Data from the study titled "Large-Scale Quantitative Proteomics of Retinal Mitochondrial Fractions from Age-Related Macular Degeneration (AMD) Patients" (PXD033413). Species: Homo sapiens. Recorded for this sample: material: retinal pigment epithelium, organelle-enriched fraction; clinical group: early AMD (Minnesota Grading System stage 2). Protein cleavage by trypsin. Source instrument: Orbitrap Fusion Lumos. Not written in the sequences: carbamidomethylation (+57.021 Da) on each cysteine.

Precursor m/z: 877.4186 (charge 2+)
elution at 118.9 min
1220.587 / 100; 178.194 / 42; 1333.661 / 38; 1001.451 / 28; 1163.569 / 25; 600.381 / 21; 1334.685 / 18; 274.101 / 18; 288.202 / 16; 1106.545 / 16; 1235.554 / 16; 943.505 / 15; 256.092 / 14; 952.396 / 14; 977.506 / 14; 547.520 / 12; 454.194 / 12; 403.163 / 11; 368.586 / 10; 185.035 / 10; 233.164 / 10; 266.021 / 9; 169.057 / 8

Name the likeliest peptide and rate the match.
- GDTFLGGEDFDQALLR, 99%

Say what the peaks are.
[(288.202, "y2"), (600.381, "y5"), (977.506, "y8"), (1106.545, "y9"), (1163.569, "y10"), (1220.587, "y11"), (1333.661, "y12"), (274.101, "b3"), (256.092, "b3-18"), (403.163, "b4-18")]

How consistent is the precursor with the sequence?
Error in ppm: -5.3 (calculated m/z 877.4232).

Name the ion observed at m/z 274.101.
m/z 274.101 is b3: the first 3 residues (GDT), charge 1+.